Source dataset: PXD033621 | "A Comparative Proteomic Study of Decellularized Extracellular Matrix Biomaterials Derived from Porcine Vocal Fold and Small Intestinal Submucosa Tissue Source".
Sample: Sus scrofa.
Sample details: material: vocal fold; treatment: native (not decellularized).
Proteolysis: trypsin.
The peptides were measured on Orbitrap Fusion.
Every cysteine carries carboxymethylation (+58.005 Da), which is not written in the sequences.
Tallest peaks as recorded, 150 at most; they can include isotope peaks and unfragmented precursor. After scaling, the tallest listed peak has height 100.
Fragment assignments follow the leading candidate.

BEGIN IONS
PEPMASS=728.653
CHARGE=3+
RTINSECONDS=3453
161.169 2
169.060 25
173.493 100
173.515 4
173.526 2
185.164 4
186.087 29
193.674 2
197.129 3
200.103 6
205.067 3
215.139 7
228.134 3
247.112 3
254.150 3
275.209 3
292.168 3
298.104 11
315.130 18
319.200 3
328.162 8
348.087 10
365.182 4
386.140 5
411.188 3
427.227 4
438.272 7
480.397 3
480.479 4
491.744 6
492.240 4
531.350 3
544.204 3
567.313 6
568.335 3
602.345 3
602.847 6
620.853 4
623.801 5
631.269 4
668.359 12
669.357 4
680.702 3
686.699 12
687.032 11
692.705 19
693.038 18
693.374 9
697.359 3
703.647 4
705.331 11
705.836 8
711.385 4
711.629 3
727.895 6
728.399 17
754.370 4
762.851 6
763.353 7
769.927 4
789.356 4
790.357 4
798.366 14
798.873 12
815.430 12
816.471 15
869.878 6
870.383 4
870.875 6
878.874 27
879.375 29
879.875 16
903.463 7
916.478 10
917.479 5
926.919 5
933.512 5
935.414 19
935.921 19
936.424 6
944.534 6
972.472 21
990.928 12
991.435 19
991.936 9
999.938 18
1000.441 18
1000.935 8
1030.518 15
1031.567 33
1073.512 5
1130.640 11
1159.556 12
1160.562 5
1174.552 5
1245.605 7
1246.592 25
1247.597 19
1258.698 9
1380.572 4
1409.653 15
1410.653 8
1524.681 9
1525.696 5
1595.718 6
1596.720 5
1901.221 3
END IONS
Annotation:
* 275.21 = y2 +KK
* 438.27 = y3 +Y
* 567.31 = y4 +E
* 668.36 = y5 +T
* 815.43 = y6 +F
* 916.48 = y7 +T
* 1030.52 = y8 +N
* 1159.56 = y9 +E
* 1246.59 = y10 +S
* 623.80 = y10^2
* 1409.65 = y11 +Y
* 705.33 = y11^2
* 1524.68 = y12 +D
* 762.85 = y12^2
* 1595.72 = y13 +A
* 798.37 = y13^2
* 878.87 = y14^2 +C
* 935.41 = y15^2 +L
* 999.94 = y16^2 +E
* 186.09 = b2 +GQ
* 315.13 = b3 +E
* 789.36 = y13-H2O^2
* 869.88 = y14-H2O^2
* 990.93 = y16-H2O^2
* 991.44 = y16-NH3^2
* 169.06 = b2-NH3
* 298.10 = b3-NH3
* 411.19 = b4-NH3
* 292.17 = int(YK)
* 348.09 = int(CAD)
* 669.36 = y5+i
* 705.84 = y11^2+i
* 763.35 = y12^2+i
* 798.87 = y13^2+i
* 870.38 = y14-H2O^2+i
* 879.38 = y14^2+i
* 879.88 = y14^2+2i
* 917.48 = y7+i
* 935.92 = y15^2+i
* 936.42 = y15^2+2i
* 991.94 = y16-NH3^2+i
* 1000.44 = y16^2+i
* 1000.94 = y16^2+2i
* 1160.56 = y9+i
* 1247.60 = y10+i
* 1410.65 = y11+i
* 1525.70 = y12+i
* 1596.72 = y13+i
Putative peptide: GQELCADYSENTFTEYKK - 0.99
Chemical formula: C94H138N22O36S
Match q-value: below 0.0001
Neutral mass: 2182.937 Da
Residues whose order the peaks leave open: G1-Q2
Likely interfering peptide: AQQVSQGLDVLTAK [z=2] - b2 200.10, y3 319.20, b3 328.16, b4 427.23, y5 531.35, y10 1031.57, y11 1130.64, y12 1258.70